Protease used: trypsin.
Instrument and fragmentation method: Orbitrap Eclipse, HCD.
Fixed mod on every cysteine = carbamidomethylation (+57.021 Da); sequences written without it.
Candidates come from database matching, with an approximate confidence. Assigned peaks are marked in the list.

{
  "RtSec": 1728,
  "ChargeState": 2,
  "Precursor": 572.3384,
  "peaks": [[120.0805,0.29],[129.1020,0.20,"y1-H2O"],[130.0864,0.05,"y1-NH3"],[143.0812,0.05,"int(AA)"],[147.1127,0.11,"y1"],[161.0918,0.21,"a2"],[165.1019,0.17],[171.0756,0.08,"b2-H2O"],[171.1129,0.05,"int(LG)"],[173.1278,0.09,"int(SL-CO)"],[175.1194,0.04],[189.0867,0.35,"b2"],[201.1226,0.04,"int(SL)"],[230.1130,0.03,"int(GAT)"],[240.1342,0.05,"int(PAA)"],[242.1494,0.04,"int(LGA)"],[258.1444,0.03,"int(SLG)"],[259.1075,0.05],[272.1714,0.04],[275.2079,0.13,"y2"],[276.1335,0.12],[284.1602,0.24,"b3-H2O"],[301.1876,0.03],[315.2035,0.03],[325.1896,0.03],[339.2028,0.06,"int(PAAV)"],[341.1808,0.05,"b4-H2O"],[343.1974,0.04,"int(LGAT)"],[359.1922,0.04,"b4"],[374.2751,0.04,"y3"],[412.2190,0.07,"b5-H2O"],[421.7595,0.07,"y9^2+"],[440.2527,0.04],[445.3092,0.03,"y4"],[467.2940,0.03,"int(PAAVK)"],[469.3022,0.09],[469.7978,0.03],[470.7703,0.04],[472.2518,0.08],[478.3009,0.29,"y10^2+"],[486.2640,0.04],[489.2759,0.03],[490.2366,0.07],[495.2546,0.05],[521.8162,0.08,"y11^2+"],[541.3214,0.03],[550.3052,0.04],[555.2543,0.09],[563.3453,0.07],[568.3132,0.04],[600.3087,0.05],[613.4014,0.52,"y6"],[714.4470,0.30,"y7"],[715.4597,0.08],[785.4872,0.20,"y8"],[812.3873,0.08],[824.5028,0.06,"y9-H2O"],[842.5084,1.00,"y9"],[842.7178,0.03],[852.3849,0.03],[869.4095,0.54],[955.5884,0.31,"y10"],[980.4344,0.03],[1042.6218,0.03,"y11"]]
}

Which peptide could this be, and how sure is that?
TSLGATPAAVKK [very strong, 99%]
Looks chimeric with: FQGPDNGQGPK (2+, m/z 572.77): b2 276.1335, y3 301.1876, y5 486.2640, y6 600.3087, y8 812.3873, y9 869.4095